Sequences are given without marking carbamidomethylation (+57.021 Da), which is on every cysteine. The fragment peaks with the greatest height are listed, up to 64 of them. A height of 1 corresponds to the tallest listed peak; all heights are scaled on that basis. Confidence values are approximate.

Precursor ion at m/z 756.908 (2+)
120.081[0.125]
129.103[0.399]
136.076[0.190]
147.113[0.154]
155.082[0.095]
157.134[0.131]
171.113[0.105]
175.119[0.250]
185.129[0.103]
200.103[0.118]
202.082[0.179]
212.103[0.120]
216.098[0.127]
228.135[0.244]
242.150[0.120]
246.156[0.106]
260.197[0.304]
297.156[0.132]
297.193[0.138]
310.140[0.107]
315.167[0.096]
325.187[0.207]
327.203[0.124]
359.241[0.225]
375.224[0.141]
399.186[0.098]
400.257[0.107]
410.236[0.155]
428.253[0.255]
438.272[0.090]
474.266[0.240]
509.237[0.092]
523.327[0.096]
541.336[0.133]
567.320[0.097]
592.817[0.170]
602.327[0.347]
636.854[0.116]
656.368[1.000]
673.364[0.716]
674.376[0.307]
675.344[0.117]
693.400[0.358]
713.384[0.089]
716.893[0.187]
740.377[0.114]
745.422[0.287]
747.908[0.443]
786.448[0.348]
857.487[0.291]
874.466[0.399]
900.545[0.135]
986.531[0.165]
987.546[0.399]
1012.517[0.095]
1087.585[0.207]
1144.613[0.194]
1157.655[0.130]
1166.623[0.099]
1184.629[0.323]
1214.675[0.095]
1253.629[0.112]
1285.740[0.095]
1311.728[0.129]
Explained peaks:
175.119	y(1)
246.156	y(2)
359.241	y(3)
474.266	y(4)
745.422	y(7)
874.466	y(8)
987.546	y(9)
1157.655	y(11)
1214.675	y(12)
1311.728	y(13)
656.368	y(13)^2+
713.384	y(14)^2+
202.082	b(2)
509.237	b(6)-NH3
212.103	internal-PGG
228.135	internal-GGL
325.187	internal-PGGL
438.272	internal-PGGLL
Best match: SNPGGLLEASIDIAR
ID confidence: 0.99
PTMs: none
Elemental formula: C64H109N19O23
Calculated mass: 1511.7944 Da
Precursor neutral mass: 1511.801 Da
Order not fixed by the main ion series: G5-L6, A9-I11

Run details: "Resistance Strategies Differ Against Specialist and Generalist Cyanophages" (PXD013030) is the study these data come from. Protease: trypsin. Setup: Q Exactive, HCD.